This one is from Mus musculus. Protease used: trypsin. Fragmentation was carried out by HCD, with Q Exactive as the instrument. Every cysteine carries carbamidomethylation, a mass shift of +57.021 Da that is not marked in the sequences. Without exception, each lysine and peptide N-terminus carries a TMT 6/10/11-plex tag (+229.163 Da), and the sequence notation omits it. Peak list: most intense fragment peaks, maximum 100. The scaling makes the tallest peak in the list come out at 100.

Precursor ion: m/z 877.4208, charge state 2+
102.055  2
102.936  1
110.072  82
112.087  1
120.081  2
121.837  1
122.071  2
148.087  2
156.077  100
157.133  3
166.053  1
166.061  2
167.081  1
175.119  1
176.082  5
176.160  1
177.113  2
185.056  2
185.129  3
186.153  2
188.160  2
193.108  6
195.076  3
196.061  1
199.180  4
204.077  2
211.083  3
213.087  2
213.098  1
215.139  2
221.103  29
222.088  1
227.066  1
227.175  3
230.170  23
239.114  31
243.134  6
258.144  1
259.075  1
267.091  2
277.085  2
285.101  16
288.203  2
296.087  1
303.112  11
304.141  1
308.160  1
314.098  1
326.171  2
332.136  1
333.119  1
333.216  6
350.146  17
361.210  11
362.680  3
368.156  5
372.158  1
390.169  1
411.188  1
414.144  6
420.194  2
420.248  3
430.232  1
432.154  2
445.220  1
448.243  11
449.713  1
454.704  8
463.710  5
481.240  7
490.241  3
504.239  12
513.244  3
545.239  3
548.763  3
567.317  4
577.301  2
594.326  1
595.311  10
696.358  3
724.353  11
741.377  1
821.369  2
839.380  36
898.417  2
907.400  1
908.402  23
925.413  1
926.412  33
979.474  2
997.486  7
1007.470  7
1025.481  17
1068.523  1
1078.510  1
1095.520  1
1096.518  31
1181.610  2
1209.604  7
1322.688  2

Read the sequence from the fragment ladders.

The precursor has m/z 877.4208 and charge 2+, which gives a neutral mass of 1752.827 Da.

y series, read from the C-terminus, starting from water plus a proton (19.018):
y1 156.077: +137.059 = H
y2 303.112: +147.035 = M(+15.99)
y3 432.154: +129.042 = E
y4 545.239: +113.085 = L/I
Going from the last y ion to the whole peptide (MH+): 1208.60 = a stretch of undetermined residues

b ions, from the N-terminus, starting at a proton (1.007):
b1 361.210: +360.203 = M with the terminal +229.16
b2 448.243: +87.033 = S
b3 595.311: +147.068 = F
b4 724.353: +129.042 = E
b5 839.380: +115.027 = D
b6 926.412: +87.032 = S
b7 1025.481: +99.069 = V
b8 1096.518: +71.037 = A
b9 1209.604: +113.086 = L/I
b10 1322.688: +113.084 = L/I
Subtract the last b ion from the whole peptide (MH+, less water): 413.14 = a stretch of undetermined residues

MSFEDSVAILEM[+15.9949]H matches; calculated mass 1752.827 Da. The steps do not tell L from I, so the letters chosen there are not shown by the ladders.

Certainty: firm
What each peak is:
  156.077 y1 +H
  303.112 y2 +M[+15.9949]
  432.154 y3 +E
  545.239 y4 +L
  361.210 b1 +M
  448.243 b2 +S
  595.311 b3 +F
  724.353 b4 +E
  839.380 b5 +D
  926.412 b6 +S
  1025.481 b7 +V
  1096.518 b8 +A
  1209.604 b9 +I
  1322.688 b10 +L
  239.114 y2-CH4SO
  285.101 y2-H2O
  368.156 y3-CH4SO
  414.144 y3-H2O
  481.240 y4-CH4SO
  594.326 y5-CH4SO
  430.232 b2-H2O
  577.301 b3-H2O
  821.369 b5-H2O
  908.402 b6-H2O
  1007.470 b7-H2O
  1078.510 b8-H2O
  333.216 a1
  420.248 a2
  567.317 a3
  696.358 a4
  898.417 a6
  997.486 a7
  1068.523 a8
  1181.610 a9
  157.133 int. AI-CO
  185.129 int. AI
  199.180 int. IL-CO
  215.139 int. LE-CO
  227.175 int. IL
  243.134 int. LE
  258.144 int. SVA
  259.075 int. EM[+15.9949]-H2O
  277.085 int. EM[+15.9949]
  372.158 int. LEM[+15.9949]-H2O
  390.169 int. LEM[+15.9949]
  102.055 imm E
  110.072 imm H
  120.081 imm F
  230.170 cleaved tag